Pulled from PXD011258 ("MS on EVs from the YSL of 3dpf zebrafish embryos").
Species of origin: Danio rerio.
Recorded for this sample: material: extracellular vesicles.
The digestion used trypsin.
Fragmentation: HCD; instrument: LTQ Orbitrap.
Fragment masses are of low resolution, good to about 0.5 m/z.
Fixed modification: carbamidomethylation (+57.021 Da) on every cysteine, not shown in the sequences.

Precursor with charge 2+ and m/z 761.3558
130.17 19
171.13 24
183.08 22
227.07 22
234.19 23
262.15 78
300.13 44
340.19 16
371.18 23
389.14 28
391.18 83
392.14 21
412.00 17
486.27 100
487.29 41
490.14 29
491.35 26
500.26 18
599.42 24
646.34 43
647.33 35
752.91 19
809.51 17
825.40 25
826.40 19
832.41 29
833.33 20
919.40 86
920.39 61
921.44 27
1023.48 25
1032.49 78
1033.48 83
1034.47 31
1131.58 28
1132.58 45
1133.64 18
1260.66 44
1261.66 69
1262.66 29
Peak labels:
| m/z | ion |
|---|---|
| 130.17 | y1-17 |
| 234.19 | a2 |
| 262.15 | b2 |
| 371.18 | y3-18 |
| 389.14 | y3 |
| 391.18 | b3 |
| 392.14 | b3 isotope |
| 486.27 | y4 |
| 487.29 | y4 isotope |
| 490.14 | b4 |
| 646.34 | y5 |
| 832.41 | y6 |
| 833.33 | y6 isotope |
| 919.40 | y7 |
| 920.39 | y7 isotope |
| 1032.49 | y8 |
| 1131.58 | y9 |
| 1260.66 | y10 |
Proposed sequence: TCEVLSWCPLEK
Confidence in the match: near certain
Modified residues: only the fixed ones; Molecular formula: C66H104N16O21S2; Theoretical neutral mass: 1520.7003 Da; Matched intensity: 56%; Bond coverage: 8 of 11; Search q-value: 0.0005; Source protein: P2X purinoceptor 4a (p2rx4a, F8W463); Taxon: Danio rerio; Precursor neutral mass: 1520.697 Da; Order not fixed by the main ion series: T1-C2, L10-K12